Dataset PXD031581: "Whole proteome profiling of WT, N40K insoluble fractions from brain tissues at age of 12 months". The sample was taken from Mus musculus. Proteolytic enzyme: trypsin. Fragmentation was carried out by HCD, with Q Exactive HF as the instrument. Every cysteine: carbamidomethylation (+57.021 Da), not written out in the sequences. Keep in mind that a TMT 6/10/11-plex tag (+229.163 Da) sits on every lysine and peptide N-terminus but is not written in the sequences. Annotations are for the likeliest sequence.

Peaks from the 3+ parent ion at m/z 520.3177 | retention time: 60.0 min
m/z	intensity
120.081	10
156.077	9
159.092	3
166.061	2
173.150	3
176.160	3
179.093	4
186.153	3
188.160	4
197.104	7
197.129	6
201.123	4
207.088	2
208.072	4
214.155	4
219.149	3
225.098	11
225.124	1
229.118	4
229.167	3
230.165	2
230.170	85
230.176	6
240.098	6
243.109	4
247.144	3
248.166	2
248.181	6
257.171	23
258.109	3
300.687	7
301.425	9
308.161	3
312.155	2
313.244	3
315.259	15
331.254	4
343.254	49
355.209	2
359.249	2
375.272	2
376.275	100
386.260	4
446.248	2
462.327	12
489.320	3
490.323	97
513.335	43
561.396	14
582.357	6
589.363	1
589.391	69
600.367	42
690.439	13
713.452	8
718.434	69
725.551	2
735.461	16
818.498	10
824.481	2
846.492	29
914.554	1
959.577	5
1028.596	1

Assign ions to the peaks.
y1 +K at 376.275, y2 +H at 513.335, y2^2+ at 257.171, y3 +S at 600.367, y3^2+ at 300.687, y4 +L at 713.452, b1 +L at 343.254, b2 +F at 490.323, b3 +V at 589.391, b4 +E at 718.434, b5 +Q at 846.492, b6 +L at 959.577, y1-NH3 at 359.249, y3-H2O at 582.357, y5-NH3 at 824.481, b7-H2O at 1028.596, a1 at 315.259, a2 at 462.327, a3 at 561.396, a4 at 690.439, a5 at 818.498, internal SH-CO at 197.104, internal LS at 201.123, internal SH-H2O at 207.088, internal FV-CO at 219.149, internal SH at 225.098, internal VE at 229.118, internal EQ-H2O at 240.098, internal FV at 247.144, internal EQ at 258.109, immonium F at 120.081, cleaved tag at 230.170

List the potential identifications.
LFVEQLSHK
Chance of being right: 0.99

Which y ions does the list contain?
y1, y2, y3 and y4.

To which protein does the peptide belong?
Phosphofurin acidic cluster sorting protein 2 (Pacs2, Q3V3Q7), residues 537 to 545.

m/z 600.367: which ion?
Peak m/z 600.367 -> y3: the last 3 residues (SHK), charge 1+.